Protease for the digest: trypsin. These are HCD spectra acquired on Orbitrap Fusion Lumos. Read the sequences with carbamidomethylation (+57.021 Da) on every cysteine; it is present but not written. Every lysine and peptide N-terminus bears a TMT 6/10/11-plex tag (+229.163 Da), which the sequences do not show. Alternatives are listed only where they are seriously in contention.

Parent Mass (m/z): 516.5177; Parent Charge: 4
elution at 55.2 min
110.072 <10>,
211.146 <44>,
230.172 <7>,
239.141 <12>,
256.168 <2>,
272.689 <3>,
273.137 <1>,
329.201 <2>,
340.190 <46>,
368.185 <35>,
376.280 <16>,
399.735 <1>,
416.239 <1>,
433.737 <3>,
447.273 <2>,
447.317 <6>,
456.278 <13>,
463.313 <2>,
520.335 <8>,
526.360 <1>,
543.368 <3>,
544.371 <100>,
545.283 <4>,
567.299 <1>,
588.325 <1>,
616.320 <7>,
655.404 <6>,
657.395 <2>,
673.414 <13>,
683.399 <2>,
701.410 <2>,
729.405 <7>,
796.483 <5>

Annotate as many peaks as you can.
y1 +K (376.280), y2 +S (463.313), y3 +G (520.335), y4 +H (657.395), y4++ (329.201), b2 +GE (416.239), b3 +E (545.283), b4 +A (616.320), b5 +L (729.405), b6++ +H (433.737), a4 (588.325), a5 (701.410), imm H (110.072), whole tag (230.172)

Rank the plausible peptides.
GEEALHYM[+15.9949]ETHGSK
Certainty: near certain
Close rivals: -

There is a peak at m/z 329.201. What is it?
You are looking at y4++ at m/z 329.201, which corresponds to the last 4 residues (HGSK), charge 2+.

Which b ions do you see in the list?
b2, b3, b4, b5 and b6.

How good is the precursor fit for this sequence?
Against the calculated m/z of 516.5122, the error is +10.7 ppm.